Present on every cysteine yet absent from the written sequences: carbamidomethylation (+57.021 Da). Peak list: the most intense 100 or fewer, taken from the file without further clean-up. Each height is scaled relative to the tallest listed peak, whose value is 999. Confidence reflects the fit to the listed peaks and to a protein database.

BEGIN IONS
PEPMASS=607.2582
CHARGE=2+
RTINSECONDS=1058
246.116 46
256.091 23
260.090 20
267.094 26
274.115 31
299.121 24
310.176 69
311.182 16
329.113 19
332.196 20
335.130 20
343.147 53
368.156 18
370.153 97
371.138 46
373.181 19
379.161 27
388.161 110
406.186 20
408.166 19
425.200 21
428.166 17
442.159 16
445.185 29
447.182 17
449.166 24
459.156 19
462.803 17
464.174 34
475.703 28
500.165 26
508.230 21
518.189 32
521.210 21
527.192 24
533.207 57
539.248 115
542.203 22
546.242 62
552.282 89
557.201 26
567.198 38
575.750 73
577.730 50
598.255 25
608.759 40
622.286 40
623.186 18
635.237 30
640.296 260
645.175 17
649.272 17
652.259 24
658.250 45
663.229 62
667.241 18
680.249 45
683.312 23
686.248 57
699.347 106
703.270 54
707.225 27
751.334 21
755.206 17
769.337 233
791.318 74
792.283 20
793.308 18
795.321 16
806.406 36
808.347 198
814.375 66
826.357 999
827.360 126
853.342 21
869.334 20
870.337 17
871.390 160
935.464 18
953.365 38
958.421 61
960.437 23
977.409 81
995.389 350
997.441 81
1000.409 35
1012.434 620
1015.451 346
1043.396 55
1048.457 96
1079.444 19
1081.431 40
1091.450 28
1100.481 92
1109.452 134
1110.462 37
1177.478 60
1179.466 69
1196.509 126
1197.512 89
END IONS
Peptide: NSWGETNDYK
Estimated confidence: confident
Molecular formula: C52H72N14O20; Precursor mass error: -2.4 ppm; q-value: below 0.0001; Measured neutral mass: 1212.502 Da
What each peak is:
m/z 310.176: y2
m/z 425.200: y3
m/z 539.248: y4
m/z 640.296: y5
m/z 769.337: y6
m/z 826.357: y7
m/z 1012.434: y8
m/z 388.161: b3
m/z 445.185: b4
m/z 622.286: y5-H2O
m/z 751.334: y6-H2O
m/z 808.347: y7-H2O
m/z 370.153: b3-H2O
m/z 371.138: b3-NH3
m/z 557.201: b5-NH3
m/z 658.250: b6-NH3
m/z 598.255: prec-H2O++
m/z 311.182: y2 iso1
m/z 827.360: y7 iso1

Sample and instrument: Derived from Flavobacterium johnsoniae. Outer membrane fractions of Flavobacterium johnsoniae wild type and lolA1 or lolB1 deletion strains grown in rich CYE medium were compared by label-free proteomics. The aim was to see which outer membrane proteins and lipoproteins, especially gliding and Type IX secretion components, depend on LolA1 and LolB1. The proteins underwent trypsin digestion. Spectra from timsTOF Pro.